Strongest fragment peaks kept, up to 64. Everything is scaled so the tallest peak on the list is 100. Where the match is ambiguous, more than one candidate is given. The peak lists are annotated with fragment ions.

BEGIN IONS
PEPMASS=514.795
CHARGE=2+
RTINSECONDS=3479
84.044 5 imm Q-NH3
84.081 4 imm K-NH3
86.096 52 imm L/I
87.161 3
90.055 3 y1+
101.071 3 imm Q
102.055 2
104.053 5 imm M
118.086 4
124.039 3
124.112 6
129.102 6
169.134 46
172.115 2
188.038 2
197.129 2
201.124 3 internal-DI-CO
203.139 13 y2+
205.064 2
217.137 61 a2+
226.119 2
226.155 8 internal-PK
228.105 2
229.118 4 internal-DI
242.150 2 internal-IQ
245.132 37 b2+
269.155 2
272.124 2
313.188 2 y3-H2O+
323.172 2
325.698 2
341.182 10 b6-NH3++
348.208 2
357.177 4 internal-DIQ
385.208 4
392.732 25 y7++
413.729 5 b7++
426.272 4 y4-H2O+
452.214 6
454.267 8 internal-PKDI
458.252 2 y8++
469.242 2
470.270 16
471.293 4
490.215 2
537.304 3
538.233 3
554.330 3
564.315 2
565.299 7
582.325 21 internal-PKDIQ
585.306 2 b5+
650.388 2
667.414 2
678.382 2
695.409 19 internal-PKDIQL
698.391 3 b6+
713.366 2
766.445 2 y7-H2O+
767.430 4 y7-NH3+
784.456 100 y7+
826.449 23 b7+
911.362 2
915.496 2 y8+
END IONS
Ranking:
#1 IMPKDIQLA - almost certain, 98%
PTMs: none
Intensity explained: 74%
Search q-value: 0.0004

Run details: In terms of species, the sample is from Homo sapiens. Conditions of this sample: run type: fraction series; strain: SK-N-MC expressing HLA-A*02:01; material: cells; health: Ewing sarcoma; treatment: interferon gamma; dose: 100 IU/mL; time: 24 h; extract: HLA class I peptides (bb7.2 immunoprecipitation); fraction: 8. The peptides were not produced by a protease digestion step. Data were collected with HCD fragmentation on Orbitrap Fusion.